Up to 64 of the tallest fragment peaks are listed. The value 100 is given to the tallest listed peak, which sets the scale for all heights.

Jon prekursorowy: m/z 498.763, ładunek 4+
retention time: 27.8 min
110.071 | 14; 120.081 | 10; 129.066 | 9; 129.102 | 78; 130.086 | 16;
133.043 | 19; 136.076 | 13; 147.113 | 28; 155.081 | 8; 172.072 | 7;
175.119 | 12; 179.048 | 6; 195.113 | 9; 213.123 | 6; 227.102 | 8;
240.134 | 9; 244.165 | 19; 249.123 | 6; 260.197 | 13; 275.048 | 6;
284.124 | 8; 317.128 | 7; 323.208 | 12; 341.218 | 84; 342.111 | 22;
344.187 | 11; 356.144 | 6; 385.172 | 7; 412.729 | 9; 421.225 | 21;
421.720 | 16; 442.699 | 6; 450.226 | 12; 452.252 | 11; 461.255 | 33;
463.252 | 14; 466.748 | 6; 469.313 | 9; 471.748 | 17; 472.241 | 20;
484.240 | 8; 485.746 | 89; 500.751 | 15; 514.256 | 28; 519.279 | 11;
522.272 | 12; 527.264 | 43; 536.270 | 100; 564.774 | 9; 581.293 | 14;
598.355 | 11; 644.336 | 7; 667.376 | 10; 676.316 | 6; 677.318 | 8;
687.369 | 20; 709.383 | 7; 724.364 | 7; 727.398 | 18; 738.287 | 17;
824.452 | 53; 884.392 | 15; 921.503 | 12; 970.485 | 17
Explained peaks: y1 +K at 147.113; y2 +P at 244.165; y3 +P at 341.218; y4 +K at 469.313; y5 +E at 598.355; y6 +E at 727.398; y7 +P at 824.452; y7^2 at 412.729; y8 +P at 921.503; y8^2 at 461.255; y17^4 at 466.748; b2 +AG at 129.066; b5 +PHR at 519.279; b7 +PA at 687.369; b7^2 at 344.187; b9^2 +PG at 421.225; b10 +E at 970.485; b10^2 at 485.746; b11^2 +T at 536.270; y1-H2O at 129.102; y1-NH3 at 130.086; y3-H2O at 323.208; y6-H2O at 709.383; y8-H2O^2 at 452.252; y12-H2O^2 at 644.336; b11-H2O^2 at 527.264; internal-GP at 155.081; internal-PP at 195.113; internal-PE at 227.102; internal-PGE at 284.124; internal-PEE at 356.144; internal-PGET at 385.172; internal-PEEK at 484.240; internal-PPEEK at 581.293; H immonium at 110.071
Candidate: AGPHRPAPGETPPEEKPPK, 99%
Modified residues: none
Theoretical neutral mass: 1991.0225 Da
Matched intensity: 70%
Bond coverage: 13 of 18
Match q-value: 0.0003
Protein: Rod outer segment membrane protein 1 (ROM1, P52205)
Position in protein: 327-345
Organism: Bos taurus
Order not fixed by the main ion series: A1-G2, P3-R5, P6-A7, P8-G9

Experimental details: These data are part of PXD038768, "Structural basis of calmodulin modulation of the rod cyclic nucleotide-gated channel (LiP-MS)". In terms of species, the sample is from Bos taurus. Sample details: material: rod outer segment membranes. Protease for the digest: trypsin. Measured on Orbitrap Exploris 480 (HCD).